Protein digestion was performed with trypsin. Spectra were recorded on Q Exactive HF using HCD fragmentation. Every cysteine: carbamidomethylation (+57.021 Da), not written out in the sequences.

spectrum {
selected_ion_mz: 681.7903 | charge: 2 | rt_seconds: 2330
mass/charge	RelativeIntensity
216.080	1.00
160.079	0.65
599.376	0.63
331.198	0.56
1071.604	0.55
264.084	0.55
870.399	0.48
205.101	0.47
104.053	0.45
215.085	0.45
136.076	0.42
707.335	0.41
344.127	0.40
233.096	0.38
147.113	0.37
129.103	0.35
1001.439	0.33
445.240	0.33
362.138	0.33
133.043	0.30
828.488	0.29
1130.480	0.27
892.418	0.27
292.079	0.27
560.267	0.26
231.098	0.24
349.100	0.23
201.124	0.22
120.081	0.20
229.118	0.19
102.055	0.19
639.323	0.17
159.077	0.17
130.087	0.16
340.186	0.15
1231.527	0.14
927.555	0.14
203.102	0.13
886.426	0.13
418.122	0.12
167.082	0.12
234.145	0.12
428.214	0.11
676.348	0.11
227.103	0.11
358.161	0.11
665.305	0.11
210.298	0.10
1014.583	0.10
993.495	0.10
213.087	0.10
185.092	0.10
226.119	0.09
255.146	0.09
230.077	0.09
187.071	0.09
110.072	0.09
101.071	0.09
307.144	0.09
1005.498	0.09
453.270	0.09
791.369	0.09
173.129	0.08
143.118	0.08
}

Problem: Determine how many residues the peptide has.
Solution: It contains 11 residues.

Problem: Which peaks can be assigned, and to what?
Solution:
y3 331.198
y7 870.399
a2 205.101
Imm-M 104.053
b2-H2O 215.085
Imm-Y 136.076
y6 707.335
b3-H2O 344.127
b2 233.096
y1 147.113
y1-H2O 129.103
y8 1001.439
y4 445.240
b3 362.138
y9 1130.480
y5 560.267
internal TE 231.098
Imm-F 120.081
Imm-E 102.055
y1-NH3 130.087
y10 1231.527
internal TE-CO 203.102
internal PS-H2O 167.082
y2 234.145
y4-NH3 428.214
internal TE-H2O 213.087
internal PS 185.092
internal DN 230.077

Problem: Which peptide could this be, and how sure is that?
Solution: MTEMYFDNPSK (confidence 99%)